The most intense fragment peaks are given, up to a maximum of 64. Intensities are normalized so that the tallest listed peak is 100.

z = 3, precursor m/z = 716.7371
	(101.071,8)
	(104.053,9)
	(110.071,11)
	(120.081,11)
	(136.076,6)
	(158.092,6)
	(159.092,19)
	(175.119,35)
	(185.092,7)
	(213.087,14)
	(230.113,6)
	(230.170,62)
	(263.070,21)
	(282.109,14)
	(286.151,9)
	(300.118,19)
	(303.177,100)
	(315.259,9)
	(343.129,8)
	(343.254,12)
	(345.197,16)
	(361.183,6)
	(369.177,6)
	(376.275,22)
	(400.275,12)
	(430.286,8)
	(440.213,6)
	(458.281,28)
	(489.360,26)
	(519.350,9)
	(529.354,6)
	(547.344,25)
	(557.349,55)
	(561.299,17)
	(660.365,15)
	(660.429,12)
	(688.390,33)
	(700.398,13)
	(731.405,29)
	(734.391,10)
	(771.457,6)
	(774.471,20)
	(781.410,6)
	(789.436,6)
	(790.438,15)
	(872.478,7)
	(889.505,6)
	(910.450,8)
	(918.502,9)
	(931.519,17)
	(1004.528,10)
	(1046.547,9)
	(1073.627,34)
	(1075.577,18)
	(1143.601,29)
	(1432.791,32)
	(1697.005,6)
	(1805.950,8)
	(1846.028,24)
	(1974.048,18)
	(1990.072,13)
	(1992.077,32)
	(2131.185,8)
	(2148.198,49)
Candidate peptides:
* (tmt)-LGFINWDAINK(tmt)DQR: 99%
Monoisotopic mass: 2147.1893 Da
Cleavages seen: 9 of 13
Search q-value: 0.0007
Observed mass: 2147.189 Da
Order not fixed by the main ion series: W6-D7, A8-I9, N10-D12
Ions assigned:
101.07  immonium Q
120.08  immonium F
158.09  y1-NH3+
159.09  immonium W
175.12  y1+
230.17  cleaved tag
286.15  y2-NH3+
303.18  y2+
315.26  a1+
343.25  b1+
400.28  b2+
519.35  a3+
547.34  b3+
660.43  b4+
774.47  b5+
872.48  y5-NH3+
889.51  y5+
1073.63  y7+
1075.58  b7+
1805.95  y13+
1846.03  b12+
2148.20  parent+

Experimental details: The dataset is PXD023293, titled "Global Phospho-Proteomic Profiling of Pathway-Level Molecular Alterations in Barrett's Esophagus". The biological source of the sample is Homo sapiens. Experimental condition: material: esophageal biopsy; multiplexed: Barrett's esophagus, paired adjacent normal and non-Barrett's control biopsies. Proteolysis: trypsin. Instrument | Q Exactive HF-X. These are deconvoluted peaks, so an ion of higher charge, the precursor included, can appear at its 1+ m/z.